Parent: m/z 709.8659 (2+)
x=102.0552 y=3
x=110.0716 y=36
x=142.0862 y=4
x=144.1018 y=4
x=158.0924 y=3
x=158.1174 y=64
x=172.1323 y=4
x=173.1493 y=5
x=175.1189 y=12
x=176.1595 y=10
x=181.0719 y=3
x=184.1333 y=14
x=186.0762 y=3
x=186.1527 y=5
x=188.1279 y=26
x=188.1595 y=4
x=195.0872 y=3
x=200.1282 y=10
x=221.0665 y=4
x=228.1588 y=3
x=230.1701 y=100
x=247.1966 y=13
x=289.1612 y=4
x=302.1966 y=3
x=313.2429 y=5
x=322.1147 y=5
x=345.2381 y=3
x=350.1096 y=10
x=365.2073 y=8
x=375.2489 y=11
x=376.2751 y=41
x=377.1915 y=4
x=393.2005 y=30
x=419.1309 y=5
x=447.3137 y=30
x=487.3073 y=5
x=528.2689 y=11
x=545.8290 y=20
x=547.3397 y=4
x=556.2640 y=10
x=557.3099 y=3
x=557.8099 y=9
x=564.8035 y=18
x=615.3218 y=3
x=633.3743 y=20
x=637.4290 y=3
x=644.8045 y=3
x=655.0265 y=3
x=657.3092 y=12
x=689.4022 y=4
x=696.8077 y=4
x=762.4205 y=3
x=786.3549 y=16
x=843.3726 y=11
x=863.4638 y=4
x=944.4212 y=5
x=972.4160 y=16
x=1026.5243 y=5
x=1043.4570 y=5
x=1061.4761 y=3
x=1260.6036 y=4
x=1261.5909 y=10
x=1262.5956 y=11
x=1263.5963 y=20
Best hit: [+229.1629]-M[+31.9898]YTEGEAK[+229.1629]
Estimated probability: 90%
Modifications: a TMT 6/10/11-plex tag on the N-terminus, dioxidation on M1 and a TMT 6/10/11-plex tag on K8
Elemental formula: C55[13C]8H101N11[15N]2O21S
Precursor error: +0.5 ppm
Bonds covered: 7 of 7
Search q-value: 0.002
Source protein: Acylphosphatase-2 (Acyp2, P56375)
Species: Mus musculus
Measured neutral mass: 1417.717 Da
Order not fixed by the main ion series: none
Interpreted peaks:
x=102.0552 y=3 = immonium E
x=110.0716 y=36 = none
x=142.0862 y=4 = none
x=144.1018 y=4 = none
x=158.0924 y=3 = none
x=158.1174 y=64 = none
x=172.1323 y=4 = none
x=173.1493 y=5 = none
x=175.1189 y=12 = none
x=176.1595 y=10 = none
x=181.0719 y=3 = none
x=184.1333 y=14 = none
x=186.0762 y=3 = none
x=186.1527 y=5 = none
x=188.1279 y=26 = none
x=188.1595 y=4 = none
x=195.0872 y=3 = none
x=200.1282 y=10 = none
x=221.0665 y=4 = none
x=228.1588 y=3 = none
x=230.1701 y=100 = tag ion
x=247.1966 y=13 = none
x=289.1612 y=4 = none
x=302.1966 y=3 = none
x=313.2429 y=5 = none
x=322.1147 y=5 = none
x=345.2381 y=3 = none
x=350.1096 y=10 = none
x=365.2073 y=8 = a1
x=375.2489 y=11 = none
x=376.2751 y=41 = y1
x=377.1915 y=4 = none
x=393.2005 y=30 = b1
x=419.1309 y=5 = none
x=447.3137 y=30 = y2
x=487.3073 y=5 = none
x=528.2689 y=11 = a2
x=545.8290 y=20 = none
x=547.3397 y=4 = none
x=556.2640 y=10 = b2
x=557.3099 y=3 = none
x=557.8099 y=9 = none
x=564.8035 y=18 = none
x=615.3218 y=3 = none
x=633.3743 y=20 = y4
x=637.4290 y=3 = none
x=644.8045 y=3 = none
x=655.0265 y=3 = none
x=657.3092 y=12 = b3
x=689.4022 y=4 = none
x=696.8077 y=4 = none
x=762.4205 y=3 = y5
x=786.3549 y=16 = b4
x=843.3726 y=11 = b5
x=863.4638 y=4 = y6
x=944.4212 y=5 = a6
x=972.4160 y=16 = b6
x=1026.5243 y=5 = y7
x=1043.4570 y=5 = b7
x=1061.4761 y=3 = none
x=1260.6036 y=4 = none
x=1261.5909 y=10 = none
x=1262.5956 y=11 = none
x=1263.5963 y=20 = none

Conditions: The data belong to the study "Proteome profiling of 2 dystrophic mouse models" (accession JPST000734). Species of origin: Mus musculus. Experimental condition: strain: C57BL/6 background; material: tibialis anterior muscle; health: mixed: healthy and Duchenne muscular dystrophy models; multiplexed genotypes: wild type, mdx, mdx52 (3 mice each); fraction: IEF fraction 52. The peptides come from proteins digested with trypsin. Instrument: Q Exactive; fragmentation: HCD.